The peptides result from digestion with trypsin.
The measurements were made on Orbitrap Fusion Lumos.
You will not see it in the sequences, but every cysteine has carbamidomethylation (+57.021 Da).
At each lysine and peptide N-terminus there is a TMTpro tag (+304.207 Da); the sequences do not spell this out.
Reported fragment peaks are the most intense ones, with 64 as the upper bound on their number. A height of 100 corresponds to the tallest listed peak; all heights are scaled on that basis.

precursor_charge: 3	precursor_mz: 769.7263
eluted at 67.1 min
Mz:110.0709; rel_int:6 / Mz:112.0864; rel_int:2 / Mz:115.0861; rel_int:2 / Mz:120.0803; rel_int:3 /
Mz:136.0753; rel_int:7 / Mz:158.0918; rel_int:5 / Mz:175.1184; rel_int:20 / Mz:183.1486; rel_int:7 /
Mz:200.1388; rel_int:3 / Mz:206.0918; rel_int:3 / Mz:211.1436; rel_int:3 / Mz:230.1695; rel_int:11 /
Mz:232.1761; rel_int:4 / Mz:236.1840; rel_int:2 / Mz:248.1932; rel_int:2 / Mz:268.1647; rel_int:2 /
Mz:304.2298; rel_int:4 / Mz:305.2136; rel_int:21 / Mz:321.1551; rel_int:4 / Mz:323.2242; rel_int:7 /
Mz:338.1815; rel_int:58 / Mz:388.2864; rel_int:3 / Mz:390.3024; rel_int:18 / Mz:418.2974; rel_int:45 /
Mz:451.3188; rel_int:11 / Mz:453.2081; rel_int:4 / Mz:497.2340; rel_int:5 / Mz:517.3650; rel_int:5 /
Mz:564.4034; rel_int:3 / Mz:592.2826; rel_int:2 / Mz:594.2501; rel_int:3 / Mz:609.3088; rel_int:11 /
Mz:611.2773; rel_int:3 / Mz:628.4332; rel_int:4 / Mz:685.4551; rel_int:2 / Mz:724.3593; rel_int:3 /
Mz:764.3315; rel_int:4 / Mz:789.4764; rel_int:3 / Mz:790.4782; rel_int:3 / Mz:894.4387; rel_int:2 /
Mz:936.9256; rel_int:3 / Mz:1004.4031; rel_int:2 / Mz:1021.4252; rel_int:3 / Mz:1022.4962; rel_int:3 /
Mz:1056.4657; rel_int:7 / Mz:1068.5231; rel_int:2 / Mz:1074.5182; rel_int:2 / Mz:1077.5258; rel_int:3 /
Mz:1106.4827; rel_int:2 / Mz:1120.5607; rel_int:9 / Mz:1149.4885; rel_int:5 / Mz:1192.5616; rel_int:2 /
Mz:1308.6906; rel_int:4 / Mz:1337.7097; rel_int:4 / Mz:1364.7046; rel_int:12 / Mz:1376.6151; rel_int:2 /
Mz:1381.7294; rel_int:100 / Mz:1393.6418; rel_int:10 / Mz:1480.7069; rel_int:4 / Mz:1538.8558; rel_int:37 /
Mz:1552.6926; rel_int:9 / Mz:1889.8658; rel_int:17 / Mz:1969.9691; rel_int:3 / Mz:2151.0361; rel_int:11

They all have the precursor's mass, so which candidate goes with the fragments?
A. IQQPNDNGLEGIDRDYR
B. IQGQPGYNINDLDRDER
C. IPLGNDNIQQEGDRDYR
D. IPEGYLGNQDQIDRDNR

(C)

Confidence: confident, 99%
Fragment ions: 112.0864 imm. R-NH3, 136.0753 imm. Y, 158.0918 y1-NH3, 175.1184 y1, 183.1486 internal-PL-CO, 211.1436 internal-PL, 268.1647 internal-PLG, 305.2136 cleaved tag, 321.1551 y2-NH3, 338.1815 y2, 390.3024 a1, 418.2974 b1, 453.2081 y3, 497.2340 internal-PLGND, 592.2826 y4-NH3, 609.3088 y4, 611.2773 internal-PLGNDN, 628.4332 b3, 685.4551 b4, 764.3315 y6-NH3, 936.9256 y16-NH3^2+, 1021.4252 y8-NH3, 1149.4885 y9-NH3, 1376.6151 y11-NH3, 1393.6418 y11, 1889.8658 y16, 1969.9691 b15